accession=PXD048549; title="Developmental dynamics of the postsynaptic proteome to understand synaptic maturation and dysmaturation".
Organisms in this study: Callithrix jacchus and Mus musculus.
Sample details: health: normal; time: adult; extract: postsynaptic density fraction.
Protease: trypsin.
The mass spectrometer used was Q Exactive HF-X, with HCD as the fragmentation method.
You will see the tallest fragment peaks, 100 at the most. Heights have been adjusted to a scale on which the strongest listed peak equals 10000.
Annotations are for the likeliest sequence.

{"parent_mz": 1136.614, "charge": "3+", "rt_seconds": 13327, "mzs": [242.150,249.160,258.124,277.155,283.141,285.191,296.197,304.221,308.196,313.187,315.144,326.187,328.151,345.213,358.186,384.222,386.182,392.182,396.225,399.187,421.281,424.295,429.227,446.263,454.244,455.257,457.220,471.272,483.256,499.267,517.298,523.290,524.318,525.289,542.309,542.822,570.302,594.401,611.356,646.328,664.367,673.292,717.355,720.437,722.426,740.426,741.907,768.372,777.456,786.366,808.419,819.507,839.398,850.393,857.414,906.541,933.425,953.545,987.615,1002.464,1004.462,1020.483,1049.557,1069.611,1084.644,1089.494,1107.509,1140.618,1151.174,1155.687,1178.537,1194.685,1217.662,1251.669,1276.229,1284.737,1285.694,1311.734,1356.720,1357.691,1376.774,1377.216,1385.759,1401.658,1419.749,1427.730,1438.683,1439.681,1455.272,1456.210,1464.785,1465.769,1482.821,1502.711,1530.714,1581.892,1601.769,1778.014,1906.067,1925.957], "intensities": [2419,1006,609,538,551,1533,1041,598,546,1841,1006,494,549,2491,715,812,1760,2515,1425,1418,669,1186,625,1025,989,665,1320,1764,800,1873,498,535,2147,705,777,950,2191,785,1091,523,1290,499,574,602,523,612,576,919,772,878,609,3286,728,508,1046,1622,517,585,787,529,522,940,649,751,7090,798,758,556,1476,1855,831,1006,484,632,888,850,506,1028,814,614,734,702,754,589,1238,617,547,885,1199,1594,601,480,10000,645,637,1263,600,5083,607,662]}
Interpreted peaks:
mz,ion
242.150,b3
258.124,int(AW)
283.141,int(PQG)
285.191,a4
296.197,int(PVV)
308.196,int(PPI)
313.187,b4
315.144,int(GAW)
328.151,int(PTE)
345.213,y3
386.182,int(AGAW)
396.225,int(PQGL)
399.187,int(PTEA)
421.281,int(PPII)
424.295,int(KPVV)
429.227,y4-NH3
446.263,y4
471.272,a5
499.267,b5
517.298,y5
524.318,int(PQGLK)
542.309,a6
542.822,y10(2+)
570.302,b6
664.367,y6
741.907,y14(2+)
768.372,b8-H2O
777.456,y7
786.366,b8
839.398,b9-H2O
857.414,b9
953.545,y18(2+)
1002.464,b10-H2O
1020.483,b10
1084.644,y10
1089.494,b11-H2O
1107.509,b11
1151.174,y22(2+)
1155.687,y11
1194.685,y23(2+)
1276.229,y24(2+)
1284.737,y12
1311.734,y25(2+)
1385.759,y13
1419.749,y27(2+)
1455.272,y28(2+)
1464.785,y14-H2O
1465.769,y14-NH3
1482.821,y14
1502.711,b15
1581.892,y15
1778.014,y17
1906.067,y18
Best candidate: LAGAWASEAYSPQGLKPVVPTEAPPIIFATPTK
Certainty: very strong
Lower-ranked matches: none found
Modified residues: none; Formula: C160H247N37O45; Monoisotopic mass: 3406.8177 Da; Share of listed intensity explained: 67%; Bonds covered: 21 of 32; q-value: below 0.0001; Protein's organism: Callithrix jacchus; Measured neutral mass: 3406.820 Da; Residues whose order the peaks leave open: L1-G3, S7-E8, P12-L15, P17-V18, P24-I26, P31-K33